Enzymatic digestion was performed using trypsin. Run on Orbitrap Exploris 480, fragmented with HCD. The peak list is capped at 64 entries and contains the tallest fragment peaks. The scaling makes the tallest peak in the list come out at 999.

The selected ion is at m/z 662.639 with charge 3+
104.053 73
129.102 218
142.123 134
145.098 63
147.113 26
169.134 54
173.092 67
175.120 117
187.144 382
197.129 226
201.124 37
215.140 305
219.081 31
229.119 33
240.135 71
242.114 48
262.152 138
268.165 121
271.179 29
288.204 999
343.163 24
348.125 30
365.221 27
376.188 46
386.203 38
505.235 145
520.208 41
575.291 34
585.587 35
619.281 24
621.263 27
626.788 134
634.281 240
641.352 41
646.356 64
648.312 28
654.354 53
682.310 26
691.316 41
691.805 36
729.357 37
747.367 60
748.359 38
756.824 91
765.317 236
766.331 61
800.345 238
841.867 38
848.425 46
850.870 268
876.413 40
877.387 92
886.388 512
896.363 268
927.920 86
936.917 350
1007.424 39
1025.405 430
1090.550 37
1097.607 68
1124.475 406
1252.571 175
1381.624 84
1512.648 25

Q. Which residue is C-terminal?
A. R, that is, arginine.

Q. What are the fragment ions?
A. y(1) 175.12, y(2) 262.15, y(4) 505.24, y(5) 634.28, y(6) 765.32, y(7) 896.36, y(8) 1025.41, y(9) 1124.48, y(10) 1252.57, y(10)^2 626.79, y(11) 1381.62, y(11)^2 691.32, y(12) 1512.65, y(12)^2 756.82, y(13)^2 800.35, y(14)^2 850.87, y(15)^2 886.39, y(16)^2 936.92, b(2) 215.14, b(10) 1090.55, y(11)-H2O^2 682.31, y(14)-H2O^2 841.87, y(15)-H2O^2 877.39, b(2)-H2O 197.13, b(3)-H2O 268.17, a(2) 187.14, internal-TA-CO 145.10, internal-TA 173.09, internal-VE-CO 201.12, internal-SM 219.08, internal-VE 229.12, internal-SME 348.13, M immonium 104.05

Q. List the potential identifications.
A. ITATSMEKVEMMENESR
Certainty: secure, 99%